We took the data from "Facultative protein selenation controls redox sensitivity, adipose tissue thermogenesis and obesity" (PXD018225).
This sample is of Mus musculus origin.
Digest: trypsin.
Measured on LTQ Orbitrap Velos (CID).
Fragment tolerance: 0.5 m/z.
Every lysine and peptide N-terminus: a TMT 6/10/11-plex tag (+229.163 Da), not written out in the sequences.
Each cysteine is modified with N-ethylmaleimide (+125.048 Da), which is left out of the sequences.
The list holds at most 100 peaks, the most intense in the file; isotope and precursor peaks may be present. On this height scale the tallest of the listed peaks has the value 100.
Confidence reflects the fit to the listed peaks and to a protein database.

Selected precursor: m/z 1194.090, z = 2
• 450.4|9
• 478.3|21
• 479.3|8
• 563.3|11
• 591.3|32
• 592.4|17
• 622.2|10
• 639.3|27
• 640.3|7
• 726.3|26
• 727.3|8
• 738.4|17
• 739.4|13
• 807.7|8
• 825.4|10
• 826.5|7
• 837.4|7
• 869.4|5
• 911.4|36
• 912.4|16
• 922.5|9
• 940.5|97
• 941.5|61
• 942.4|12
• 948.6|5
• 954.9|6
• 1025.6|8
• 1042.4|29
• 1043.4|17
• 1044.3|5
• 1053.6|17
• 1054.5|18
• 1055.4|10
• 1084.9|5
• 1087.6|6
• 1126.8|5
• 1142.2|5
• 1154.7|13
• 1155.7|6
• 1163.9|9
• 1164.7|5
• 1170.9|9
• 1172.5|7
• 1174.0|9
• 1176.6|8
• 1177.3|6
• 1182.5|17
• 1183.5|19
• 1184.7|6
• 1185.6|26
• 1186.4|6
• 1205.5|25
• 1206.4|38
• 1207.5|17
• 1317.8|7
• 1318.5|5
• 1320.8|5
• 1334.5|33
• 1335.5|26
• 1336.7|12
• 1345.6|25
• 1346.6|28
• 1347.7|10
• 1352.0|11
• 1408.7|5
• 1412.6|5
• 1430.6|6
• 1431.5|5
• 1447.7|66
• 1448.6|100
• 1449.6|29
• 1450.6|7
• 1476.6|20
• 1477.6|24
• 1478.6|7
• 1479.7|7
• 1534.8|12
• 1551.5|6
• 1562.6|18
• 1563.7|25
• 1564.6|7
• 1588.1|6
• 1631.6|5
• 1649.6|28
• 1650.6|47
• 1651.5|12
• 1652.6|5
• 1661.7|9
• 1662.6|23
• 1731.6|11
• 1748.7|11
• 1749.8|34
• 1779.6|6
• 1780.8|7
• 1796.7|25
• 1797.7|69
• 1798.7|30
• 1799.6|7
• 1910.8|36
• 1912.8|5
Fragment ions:
mz,ion
639.3,y5
726.3,y6 +S
911.4,y8 +GQ
1042.4,y9 +M
1205.5,y10 +Y
1334.5,y11 +E
1447.7,y12 +L
1562.6,y13 +D
1649.6,y14 +S
1796.7,y15 +F
478.3,b2 +TF
591.3,b3 +I
738.4,b4 +F
825.4,b5 +S
940.5,b6 +D
1053.6,b7 +L
1182.5,b8 +E
1345.6,b9 +Y
1476.6,b10 +M
1661.7,b12 +GQ
1748.7,b13 +S
622.2,y5-NH3
837.4,y7-NH3
1430.6,y12-NH3
1631.6,y14-H2O
922.5,b6-H2O
450.4,a2
563.3,a3
1025.6,a7
479.3,b2 13C
640.3,y5 13C
727.3,y6 13C
826.5,b5 13C
941.5,b6 13C
1043.4,y9 13C
1335.5,y11 13C
1431.5,y12-NH3 13C
Putative peptide: TFIFSDLEYMGQSPGFYR
Reliability: confident
Modified residues: only the fixed ones
Calculated mass: 2386.1507 Da
Matched intensity: 46%
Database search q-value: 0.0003
Protein: Tryptophan--tRNA ligase, cytoplasmic (Wars1, P32921)
Protein's organism: Mus musculus
Residues whose order the peaks leave open: T1-F2, G11-Q12, P14-R18